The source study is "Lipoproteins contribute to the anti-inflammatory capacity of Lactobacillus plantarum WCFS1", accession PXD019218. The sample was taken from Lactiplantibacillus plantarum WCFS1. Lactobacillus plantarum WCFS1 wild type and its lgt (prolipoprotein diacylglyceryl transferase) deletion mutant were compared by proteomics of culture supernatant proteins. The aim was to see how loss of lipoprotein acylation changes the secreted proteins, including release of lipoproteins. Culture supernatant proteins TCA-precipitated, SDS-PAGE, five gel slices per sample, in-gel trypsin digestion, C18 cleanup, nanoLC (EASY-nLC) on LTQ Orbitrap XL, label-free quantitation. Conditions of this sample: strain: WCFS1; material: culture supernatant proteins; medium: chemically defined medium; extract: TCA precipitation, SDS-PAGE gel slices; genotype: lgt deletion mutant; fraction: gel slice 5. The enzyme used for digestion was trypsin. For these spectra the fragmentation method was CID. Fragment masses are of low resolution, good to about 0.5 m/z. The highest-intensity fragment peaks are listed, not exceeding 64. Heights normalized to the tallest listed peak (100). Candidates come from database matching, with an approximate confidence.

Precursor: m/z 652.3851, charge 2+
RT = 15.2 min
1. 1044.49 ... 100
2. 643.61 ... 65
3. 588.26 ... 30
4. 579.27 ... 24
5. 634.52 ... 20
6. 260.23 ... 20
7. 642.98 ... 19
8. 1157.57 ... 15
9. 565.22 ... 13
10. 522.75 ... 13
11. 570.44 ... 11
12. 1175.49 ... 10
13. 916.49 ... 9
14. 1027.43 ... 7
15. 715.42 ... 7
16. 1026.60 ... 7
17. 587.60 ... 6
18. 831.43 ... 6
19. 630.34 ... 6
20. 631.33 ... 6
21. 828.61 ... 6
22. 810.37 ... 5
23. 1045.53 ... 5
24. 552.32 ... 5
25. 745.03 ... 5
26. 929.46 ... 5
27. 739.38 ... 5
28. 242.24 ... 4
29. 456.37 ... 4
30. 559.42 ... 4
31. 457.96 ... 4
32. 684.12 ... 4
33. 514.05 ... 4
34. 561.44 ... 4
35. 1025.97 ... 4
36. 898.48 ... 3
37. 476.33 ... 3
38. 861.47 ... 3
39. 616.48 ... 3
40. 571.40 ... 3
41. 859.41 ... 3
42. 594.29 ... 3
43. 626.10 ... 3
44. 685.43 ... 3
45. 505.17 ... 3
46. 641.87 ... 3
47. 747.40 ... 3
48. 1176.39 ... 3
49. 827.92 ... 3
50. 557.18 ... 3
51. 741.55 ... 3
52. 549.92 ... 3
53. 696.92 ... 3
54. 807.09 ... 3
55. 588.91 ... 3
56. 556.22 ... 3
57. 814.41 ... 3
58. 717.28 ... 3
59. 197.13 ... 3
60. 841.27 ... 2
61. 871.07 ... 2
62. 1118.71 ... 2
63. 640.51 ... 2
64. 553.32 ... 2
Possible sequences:
#1 KGSSINKITDIK, probability 99%
Calculated monoisotopic mass: 1302.7507 Da
Mass error: +3.8 ppm
Share of listed intensity explained: 65%
Bond coverage: 9 of 11
Source protein: Cystathionine ABC transporter, substrate binding protein (lp_3214, F9UTB8)
Position in protein: 140-151
Species: Lactiplantibacillus plantarum
Fragment annotation:
242.24: y2-H2O
260.23: y2
476.33: y4
522.75: b10++
570.44: b6-NH3 or b11-H2O++
579.27: b11++ or y11-H2O++
588.26: y11++
643.61: prec-H2O++
715.42: b7
717.28: y6
810.37: b8-H2O
814.41: y7-NH3
828.61: b8
831.43: y7
929.46: b9
1026.60: b10-H2O
1027.43: b10-NH3
1044.49: b10
1045.53: b10 M+1
1118.71: y10
1157.57: b11
1175.49: y11
1176.39: y11 M+1